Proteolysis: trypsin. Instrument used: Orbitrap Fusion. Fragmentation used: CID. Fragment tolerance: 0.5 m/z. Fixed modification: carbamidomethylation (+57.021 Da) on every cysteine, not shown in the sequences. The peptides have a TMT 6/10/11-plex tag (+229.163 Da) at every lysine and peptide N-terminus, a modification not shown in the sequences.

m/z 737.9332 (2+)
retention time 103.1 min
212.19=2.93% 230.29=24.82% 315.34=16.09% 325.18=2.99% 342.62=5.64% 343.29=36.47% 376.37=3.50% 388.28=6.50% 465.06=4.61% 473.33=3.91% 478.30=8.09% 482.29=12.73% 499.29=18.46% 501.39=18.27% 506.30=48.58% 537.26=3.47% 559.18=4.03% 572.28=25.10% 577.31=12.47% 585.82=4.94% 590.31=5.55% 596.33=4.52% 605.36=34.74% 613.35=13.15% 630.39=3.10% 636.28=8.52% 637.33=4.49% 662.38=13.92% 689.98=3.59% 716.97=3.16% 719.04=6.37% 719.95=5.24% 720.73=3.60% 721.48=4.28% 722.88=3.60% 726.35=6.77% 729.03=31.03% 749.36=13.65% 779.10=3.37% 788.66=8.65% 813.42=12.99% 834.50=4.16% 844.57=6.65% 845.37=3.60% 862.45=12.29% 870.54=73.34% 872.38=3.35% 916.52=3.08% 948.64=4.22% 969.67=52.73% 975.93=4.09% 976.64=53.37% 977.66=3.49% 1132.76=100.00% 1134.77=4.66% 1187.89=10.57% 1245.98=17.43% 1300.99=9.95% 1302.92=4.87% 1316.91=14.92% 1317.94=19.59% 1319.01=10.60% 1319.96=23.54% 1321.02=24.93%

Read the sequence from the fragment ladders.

The 2+ precursor ion, m/z 737.9332, has neutral mass 1473.852 Da.

y series, read from the C-terminus, starting from water plus a proton (19.018):
y? 499.29: +480.27 = an unread stretch
y? 613.35: +114.06 = N
y? 726.35: +113.00 = L/I
y? 813.42: +87.07 = S
y? 870.54: +57.12 = G
y? 969.67: +99.13 = V
y? 1132.76: +163.09 = Y
What is left from the last y ion to MH+: 342.10 = L/I with the terminal +229.16

b ladder (N-terminus first), start = proton (1.007):
b1 343.29: +342.28 = L/I with the terminal +229.16
b2 506.30: +163.01 = Y
b3 605.36: +99.06 = V
b4 662.38: +57.02 = G
b5 749.36: +86.98 = S
b6 862.45: +113.09 = L/I
b7 976.64: +114.19 = N
MH+ less water exceeds the last b ion by 480.21, corresponding to an unread stretch

From these steps alone: LYVGSLN<gap 480.27>. Read L as L or I.

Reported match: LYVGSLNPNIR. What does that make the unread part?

Gap 480.27 -> PNIR (480.281)
Calculated mass 1473.851 Da; observed 1473.852 Da.

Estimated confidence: 99%
Peak labels:
- 315.34: a1
- 343.29: b1
- 478.30: a2
- 482.29: y4-NH3
- 499.29: y4
- 506.30: b2
- 577.31: a3
- 596.33: y5-NH3
- 605.36: b3
- 613.35: y5
- 662.38: b4
- 721.48: a5
- 726.35: y6
- 729.03: precursor-H2O^2+
- 749.36: b5
- 813.42: y7
- 834.50: a6
- 844.57: b6-H2O
- 862.45: b6
- 870.54: y8
- 948.64: a7
- 969.67: y9
- 976.64: b7
- 977.66: b7 M+1
- 1132.76: y10